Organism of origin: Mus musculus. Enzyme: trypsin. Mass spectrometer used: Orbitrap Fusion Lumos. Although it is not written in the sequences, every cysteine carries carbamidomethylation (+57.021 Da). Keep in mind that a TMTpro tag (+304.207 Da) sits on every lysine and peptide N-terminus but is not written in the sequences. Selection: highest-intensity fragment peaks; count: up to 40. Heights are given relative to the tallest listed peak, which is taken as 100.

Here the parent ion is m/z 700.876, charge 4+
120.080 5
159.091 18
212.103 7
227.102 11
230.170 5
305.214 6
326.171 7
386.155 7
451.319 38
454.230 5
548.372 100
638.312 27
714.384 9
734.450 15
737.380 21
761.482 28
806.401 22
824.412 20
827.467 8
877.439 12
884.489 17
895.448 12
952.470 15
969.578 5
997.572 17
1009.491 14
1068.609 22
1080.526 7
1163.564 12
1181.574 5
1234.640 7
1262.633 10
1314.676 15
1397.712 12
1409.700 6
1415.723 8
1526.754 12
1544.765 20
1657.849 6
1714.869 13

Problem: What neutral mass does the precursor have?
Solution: 2799.475 Da, calculated as (m/z − 1.00728) × 4.

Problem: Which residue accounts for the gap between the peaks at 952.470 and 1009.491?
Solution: The gap comes to 57.021. The residue that fits is glycine (G), residue mass 57.021.

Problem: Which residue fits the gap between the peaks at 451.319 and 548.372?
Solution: The gap is 97.053, which matches proline (P), residue mass 97.053.

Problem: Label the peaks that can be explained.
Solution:
- 451.32: y1+
- 548.37: y2+
- 734.45: y3+
- 638.31: b3+
- 737.38: b4+
- 824.41: b5+
- 895.45: b6+
- 952.47: b7+
- 1009.49: b8+
- 1080.53: b9+
- 1181.57: b10+
- 806.40: b5-H2O+
- 877.44: b6-H2O+
- 1163.56: b10-H2O+
- 1262.63: b11-H2O+
- 1409.70: b12-H2O+
- 227.10: int(PE)
- 326.17: int(PEV)
- 454.23: int(PEVGA)
- 120.08: Imm-F
- 159.09: Imm-W
- 305.21: intact tag

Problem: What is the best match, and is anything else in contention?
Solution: {"MSDVSAGGATVFPEVGASVWPK": "99%"}

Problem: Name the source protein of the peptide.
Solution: Prolyl 4-hydroxylase subunit alpha-1 (P4ha1, Q60715), residues 457 to 478.